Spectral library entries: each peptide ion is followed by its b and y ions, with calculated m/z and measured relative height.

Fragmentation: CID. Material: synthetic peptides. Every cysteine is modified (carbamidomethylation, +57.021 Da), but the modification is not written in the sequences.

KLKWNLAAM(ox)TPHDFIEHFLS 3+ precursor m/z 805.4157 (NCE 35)
  242.186 : 2.1 (b2)
  252.134 : 0.7 (y4++)
  366.202 : 2.3 (y3)
  370.281 : 5.4 (b3)
  373.198 : 2.3 (y6++)
  392.247 : 1.7 (b6++)
  427.766 : 4.9 (b7++)
  446.732 : 1.5 (y7++)
  463.285 : 5.1 (b8++)
  503.261 : 4.2 (y4)
  504.245 : 6.5 (y8++)
  536.802 : 2.9 (b9++)
  556.361 : 4.4 (b4)
  587.326 : 27.9 (b10++)
  621.301 : 12.3 (y10++)
  632.304 : 9.4 (y5)
  670.404 : 12.1 (b5)
  671.825 : 11.0 (y11++)
  704.382 : 16.2 (b12++)
  745.343 : 12.5 (y12++)
  745.388 : 12.5 (y6)
  761.895 : 29.8 (b13++)
  783.488 : 16.0 (b6)
  816.380 : 7.4 (y14++)
  835.430 : 8.6 (b14++)
  854.525 : 9.4 (b7)
  872.922 : 2.9 (y15++)
  891.972 : 14.4 (b15++)
  892.456 : 15.3 (y7)
  925.562 : 13.9 (b8)
  929.943 : 10.3 (y16++)
  956.493 : 95.1 (b16++)
  1007.483 : 10.6 (y8)
  1022.983 : 12.2 (y17++)
  1025.022 : 100.0 (b17++)
  1072.597 : 4.1 (b9)
  1098.557 : 28.4 (b18++)
  1143.572 : 11.4 (y19++)
  1144.542 : 6.1 (y9)
  1173.645 : 6.0 (b10)
  1241.595 : 5.2 (y10)
  1270.698 : 1.8 (b11)
  1342.643 : 1.8 (y11)
  1407.757 : 0.9 (b12)
  1489.678 : 0.5 (y12)
  1522.783 : 0.6 (b13)
  1560.715 : 1.3 (y13)

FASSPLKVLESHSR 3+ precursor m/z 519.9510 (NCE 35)
  175.119 : 0.9 (y1)
  200.109 : 0.5 (y3++)
  219.113 : 8.8 (b2)
  243.625 : 2.1 (y4++)
  262.151 : 1.9 (y2)
  306.145 : 1.7 (b3)
  308.146 : 0.6 (y5++)
  364.688 : 1.2 (y6++)
  366.208 : 0.3 (b7++)
  393.177 : 0.9 (b4)
  399.210 : 2.3 (y3)
  414.222 : 1.1 (y7++)
  415.742 : 0.9 (b8++)
  472.284 : 1.0 (b9++)
  478.270 : 0.7 (y8++)
  486.242 : 5.8 (y4)
  490.230 : 0.5 (b5)
  534.812 : 0.9 (y9++)
  536.805 : 0.5 (b10++)
  583.338 : 18.9 (y10++)
  603.314 : 0.3 (b6)
  615.284 : 7.8 (y5)
  626.854 : 13.4 (y11++)
  648.851 : 1.3 (b12++)
  670.370 : 100.0 (y12++)
  692.367 : 0.8 (b13++)
  705.889 : 17.3 (y13++)
  728.369 : 2.8 (y6)
  731.409 : 1.0 (b7)
  827.437 : 1.4 (y7)
  830.477 : 3.0 (b8)
  943.561 : 0.7 (b9)
  955.532 : 0.2 (y8)
  1068.616 : 0.1 (y9)
  1072.604 : 0.6 (b10)
  1159.636 : 0.1 (b11)
  1165.669 : 0.1 (y10)

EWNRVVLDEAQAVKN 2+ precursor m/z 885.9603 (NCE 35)
  261.156 : 7.2 (y2)
  316.129 : 3.7 (b2)
  360.224 : 5.5 (y3)
  380.203 : 1.0 (y7++)
  430.172 : 1.4 (b3)
  431.261 : 6.4 (y4)
  449.251 : 1.7 (b7++)
  494.259 : 1.6 (y9++)
  559.320 : 4.5 (y5)
  571.285 : 8.2 (b9++)
  586.273 : 7.9 (b4)
  593.327 : 2.9 (y11++)
  606.804 : 9.7 (b10++)
  630.357 : 30.4 (y6)
  670.833 : 20.5 (b11++)
  671.378 : 20.5 (y12++)
  685.342 : 12.9 (b5)
  706.352 : 66.4 (b12++)
  728.399 : 8.2 (y13++)
  755.886 : 34.4 (b13++)
  759.400 : 50.3 (y7)
  784.410 : 39.1 (b6)
  819.934 : 100.0 (b14++)
  821.439 : 29.5 (y14++)
  874.427 : 13.7 (y8)
  897.494 : 31.8 (b7)
  987.511 : 12.7 (y9)
  1012.521 : 91.8 (b8)
  1086.579 : 5.0 (y10)
  1141.564 : 40.0 (b9)
  1185.647 : 5.2 (y11)
  1212.601 : 22.6 (b10)
  1340.659 : 31.3 (b11)
  1341.749 : 11.0 (y12)
  1411.696 : 42.4 (b12)
  1510.765 : 86.2 (b13)
  1638.860 : 0.4 (b14)

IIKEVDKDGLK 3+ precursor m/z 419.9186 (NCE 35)
  147.113 : 3.8 (y1)
  159.113 : 0.1 (y3++)
  178.139 : 0.1 (b3++)
  216.626 : 0.3 (y4++)
  227.175 : 8.2 (b2)
  260.197 : 6.3 (y2)
  280.674 : 5.3 (y5++)
  292.194 : 0.3 (b5++)
  317.218 : 15.4 (y3)
  338.187 : 1.5 (y6++)
  349.708 : 1.1 (b6++)
  355.270 : 1.3 (b3)
  387.721 : 6.6 (y7++)
  413.755 : 19.2 (b7++)
  432.245 : 9.8 (y4)
  452.243 : 6.2 (y8++)
  471.269 : 19.5 (b8++)
  484.313 : 3.6 (b4)
  499.779 : 1.6 (b9++)
  516.290 : 100.0 (y9++)
  556.322 : 4.3 (b10++)
  560.340 : 3.8 (y5)
  572.832 : 47.0 (y10++)
  583.381 : 1.6 (b5)
  675.367 : 1.8 (y6)
  698.408 : 3.7 (b6)
  774.436 : 1.2 (y7)
  826.503 : 0.4 (b7)
  903.478 : 3.6 (y8)
  941.530 : 0.1 (b8)
  998.552 : 0.4 (b9)
  1031.573 : 0.1 (y9)

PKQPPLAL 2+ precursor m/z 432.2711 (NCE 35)
  132.102 : 8.5 (y1)
  203.139 : 23.8 (y2)
  226.137 : 29.3 (b4++)
  226.155 : 29.3 (b2)
  274.663 : 0.4 (b5++)
  316.223 : 1.1 (y3)
  331.205 : 10.5 (b6++)
  354.214 : 42.6 (b3)
  366.724 : 100.0 (b7++)
  383.745 : 0.2 (y7++)
  413.276 : 15.0 (y4)
  451.266 : 4.5 (b4)
  510.329 : 58.0 (y5)
  548.319 : 1.7 (b5)
  638.387 : 16.4 (y6)
  661.403 : 34.3 (b6)
  732.440 : 24.1 (b7)
  766.482 : 8.3 (y7)

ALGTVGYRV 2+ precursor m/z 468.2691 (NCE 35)
  185.128 : 22.2 (b2)
  242.150 : 6.5 (b3)
  274.187 : 11.6 (y2)
  297.174 : 2.1 (y5++)
  343.198 : 21.7 (b4)
  347.698 : 0.6 (y6++)
  409.730 : 43.8 (b8++)
  432.751 : 2.0 (y8++)
  437.251 : 31.4 (y3)
  442.266 : 31.7 (b5)
  494.272 : 100.0 (y4)
  499.287 : 3.5 (b6)
  593.341 : 47.6 (y5)
  662.351 : 3.3 (b7)
  694.388 : 8.2 (y6)
  751.410 : 78.8 (y7)
  818.452 : 5.6 (b8)
  864.494 : 0.2 (y8)

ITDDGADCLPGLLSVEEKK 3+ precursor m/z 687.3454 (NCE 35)
  215.139 : 4.3 (b2)
  267.150 : 0.1 (y4++)
  275.208 : 0.9 (y2)
  316.684 : 0.1 (y5++)
  330.166 : 1.1 (b3)
  360.200 : 0.5 (y6++)
  404.250 : 0.5 (y3)
  416.742 : 0.4 (y7++)
  445.193 : 3.2 (b4)
  473.284 : 0.5 (y8++)
  502.214 : 0.9 (b5)
  533.293 : 0.4 (y4)
  550.322 : 5.4 (y10++)
  573.251 : 1.5 (b6)
  606.864 : 1.3 (y11++)
  632.361 : 0.4 (y5)
  686.879 : 0.1 (y12++)
  719.393 : 1.6 (y6)
  744.392 : 11.8 (y13++)
  779.911 : 4.7 (y14++)
  808.422 : 17.3 (y15++)
  832.477 : 1.0 (y7)
  848.309 : 0.5 (b8)
  865.935 : 13.1 (y16++)
  923.449 : 100.0 (y17++)
  945.562 : 0.3 (y8)
  961.393 : 1.0 (b9)
  1002.583 : 0.2 (y9)
  1099.636 : 2.5 (y10)
  1115.467 : 0.2 (b11)
  1212.720 : 0.2 (y11)
  1228.551 : 0.4 (b12)
  1341.635 : 0.2 (b13)
  1372.750 : 0.2 (y12)
  1527.736 : 0.1 (b15)

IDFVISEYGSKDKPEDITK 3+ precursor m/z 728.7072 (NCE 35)
  229.118 : 2.6 (b2)
  248.160 : 0.8 (y2)
  303.161 : 0.3 (y5++)
  351.687 : 0.5 (y6++)
  361.245 : 4.5 (y3)
  376.187 : 9.1 (b3)
  415.735 : 1.5 (y7++)
  473.248 : 1.5 (y8++)
  475.255 : 8.3 (b4)
  476.271 : 2.9 (y4)
  537.295 : 0.9 (y9++)
  580.812 : 2.0 (y10++)
  588.339 : 3.1 (b5)
  605.314 : 1.4 (y5)
  609.322 : 3.4 (y11++)
  620.316 : 0.6 (b11++)
  675.371 : 2.4 (b6)
  677.830 : 1.3 (b12++)
  690.854 : 17.8 (y12++)
  702.367 : 11.7 (y6)
  755.375 : 8.1 (y13++)
  790.404 : 3.9 (b14++)
  798.891 : 63.0 (y14++)
  804.414 : 2.1 (b7)
  830.462 : 4.0 (y7)
  854.925 : 1.2 (b15++)
  855.433 : 100.0 (y15++)
  904.967 : 39.9 (y16++)
  912.439 : 14.6 (b16++)
  945.489 : 1.9 (y8)
  967.477 : 1.0 (b8)
  968.981 : 0.9 (b17++)
  978.502 : 68.1 (y17++)
  1019.504 : 1.7 (b18++)
  1024.499 : 0.7 (b9)
  1111.531 : 0.4 (b10)
  1160.616 : 0.3 (y10)
  1217.637 : 0.6 (y11)
  1239.626 : 0.2 (b11)
  1354.652 : 1.3 (b12)
  1380.701 : 0.1 (y12)
  1482.747 : 0.4 (b13)
  1596.775 : 0.3 (y14)
  1708.843 : 0.2 (b15)

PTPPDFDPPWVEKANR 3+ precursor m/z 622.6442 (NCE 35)
  199.108 : 3.0 (b2)
  244.651 : 0.9 (y4++)
  289.162 : 0.6 (y2)
  296.160 : 0.1 (b3)
  309.172 : 0.3 (y5++)
  360.199 : 0.6 (y3)
  393.213 : 0.1 (b4)
  451.746 : 0.7 (y7++)
  488.294 : 1.1 (y4)
  500.272 : 1.7 (y8++)
  508.240 : 2.9 (b5)
  548.799 : 100.0 (y9++)
  606.312 : 3.9 (y10++)
  617.337 : 1.0 (y5)
  679.846 : 5.4 (y11++)
  716.405 : 0.8 (y6)
  737.360 : 0.2 (y12++)
  753.867 : 1.2 (b13++)
  770.336 : 24.3 (b7)
  785.886 : 9.2 (y13++)
  789.385 : 0.9 (b14++)
  834.412 : 54.0 (y14++)
  846.407 : 0.7 (b15++)
  867.388 : 0.2 (b8)
  884.936 : 2.6 (y15++)
  902.484 : 0.3 (y7)
  964.441 : 0.2 (b9)
  999.537 : 0.3 (y8)
  1096.590 : 3.2 (y9)
  1150.520 : 0.2 (b10)
  1249.589 : 0.2 (b11)
  1378.631 : 0.1 (b12)
  1473.712 : 0.1 (y12)

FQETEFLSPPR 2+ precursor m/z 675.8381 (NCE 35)
  272.172 : 3.1 (y2)
  276.134 : 15.6 (b2)
  285.174 : 0.4 (y5++)
  369.224 : 100.0 (y3)
  405.177 : 9.8 (b3)
  423.229 : 0.3 (y7++)
  456.257 : 64.7 (y4)
  506.225 : 5.4 (b4)
  538.275 : 0.5 (y9++)
  569.341 : 19.8 (y5)
  602.304 : 6.4 (y10++)
  635.267 : 10.3 (b5)
  716.409 : 24.6 (y6)
  782.336 : 5.4 (b6)
  845.452 : 12.0 (y7)
  895.420 : 26.5 (b7)
  946.499 : 24.7 (y8)
  982.452 : 60.8 (b8)
  1075.542 : 46.1 (y9)
  1079.504 : 1.3 (b9)
  1176.557 : 1.6 (b10)
  1203.600 : 0.8 (y10)

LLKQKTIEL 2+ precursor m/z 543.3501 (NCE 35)
  227.175 : 13.2 (b2)
  242.168 : 2.2 (b4++)
  261.145 : 6.7 (y2)
  302.189 : 0.1 (y5++)
  306.216 : 0.1 (b5++)
  355.270 : 4.2 (b3)
  356.739 : 1.0 (b6++)
  366.219 : 0.3 (y6++)
  374.229 : 2.5 (y3)
  413.281 : 6.7 (b7++)
  430.266 : 100.0 (y7++)
  475.276 : 2.9 (y4)
  477.803 : 66.6 (b8++)
  483.329 : 15.5 (b4)
  486.808 : 57.4 (y8++)
  603.371 : 15.4 (y5)
  611.424 : 9.1 (b5)
  712.472 : 7.3 (b6)
  731.430 : 34.6 (y6)
  825.556 : 30.2 (b7)
  859.525 : 47.6 (y7)
  954.598 : 5.7 (b8)
  972.609 : 2.9 (y8)

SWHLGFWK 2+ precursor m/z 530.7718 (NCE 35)
  269.145 : 0.7 (y4++)
  274.119 : 15.6 (b2)
  291.145 : 0.2 (b5++)
  325.687 : 0.2 (y5++)
  333.192 : 6.6 (y2)
  394.216 : 100.0 (y6++)
  411.178 : 30.5 (b3)
  457.719 : 4.2 (b7++)
  480.261 : 5.6 (y3)
  487.256 : 9.0 (y7++)
  524.262 : 16.3 (b4)
  537.282 : 20.2 (y4)
  581.283 : 4.6 (b5)
  650.366 : 43.6 (y5)
  728.352 : 5.1 (b6)
  787.425 : 64.0 (y6)
  914.431 : 17.7 (b7)

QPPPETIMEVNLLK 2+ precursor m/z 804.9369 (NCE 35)
  226.119 : 0.3 (b2)
  260.197 : 3.6 (y2)
  323.171 : 0.3 (b3)
  373.281 : 3.3 (y3)
  420.224 : 0.1 (b4)
  423.741 : 1.0 (y7++)
  480.283 : 0.7 (y8++)
  487.324 : 18.4 (y4)
  549.267 : 1.3 (b5)
  586.392 : 8.0 (y5)
  595.328 : 1.0 (y10++)
  650.314 : 1.7 (b6)
  692.381 : 100.0 (y12++)
  715.435 : 13.5 (y6)
  763.398 : 3.2 (b7)
  846.475 : 33.0 (y7)
  894.439 : 1.7 (b8)
  959.559 : 8.8 (y8)
  1023.482 : 2.2 (b9)
  1060.607 : 8.1 (y9)
  1122.550 : 5.7 (b10)
  1189.650 : 0.5 (y10)
  1236.593 : 0.5 (b11)
  1286.702 : 2.3 (y11)
  1349.677 : 4.9 (b12)
  1383.755 : 7.4 (y12)
  1462.761 : 6.0 (b13)
  1480.808 : 0.9 (y13)

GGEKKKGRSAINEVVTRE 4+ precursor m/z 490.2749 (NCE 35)
  148.060 : 0.6 (y1)
  167.432 : 0.1 (b5+++)
  203.108 : 0.1 (y3++)
  210.131 : 0.1 (b6+++)
  229.138 : 0.6 (b7+++)
  244.093 : 1.3 (b3)
  252.642 : 6.8 (y4++)
  281.172 : 0.1 (b8+++)
  302.177 : 4.5 (y5++)
  304.162 : 1.7 (y2)
  310.182 : 0.4 (b9+++)
  314.692 : 1.1 (b6++)
  343.203 : 1.4 (b7++)
  366.698 : 0.6 (y6++)
  371.556 : 0.5 (b11+++)
  372.188 : 0.9 (b4)
  405.209 : 27.3 (y3)
  409.570 : 12.1 (b12+++)
  423.719 : 0.9 (y7++)
  425.233 : 0.7 (y11+++)
  464.770 : 4.3 (b9++)
  480.261 : 30.1 (y8++)
  500.283 : 1.2 (b5)
  500.288 : 1.2 (b10++)
  504.278 : 100.0 (y4)
  518.630 : 28.3 (b15+++)
  529.637 : 0.7 (y14+++)
  552.313 : 1.1 (b16+++)
  556.830 : 8.2 (b11++)
  559.296 : 0.4 (y10++)
  572.336 : 1.0 (y15+++)
  603.346 : 15.9 (y5)
  604.346 : 12.5 (b17+++)
  613.852 : 12.5 (b12++)
  615.350 : 1.8 (y16+++)
  628.378 : 0.9 (b6)
  634.357 : 0.6 (y17+++)
  637.347 : 0.2 (y11++)
  665.857 : 1.0 (y12++)
  678.373 : 67.4 (b13++)
  685.399 : 0.6 (b7)
  727.907 : 28.0 (b14++)
  732.389 : 1.7 (y6)
  777.442 : 0.8 (b15++)
  827.965 : 0.1 (b16++)
  841.500 : 0.1 (b8)
  846.432 : 0.1 (y7)
  999.569 : 0.1 (b10)
  1030.553 : 0.1 (y9)
  1112.653 : 0.1 (b11)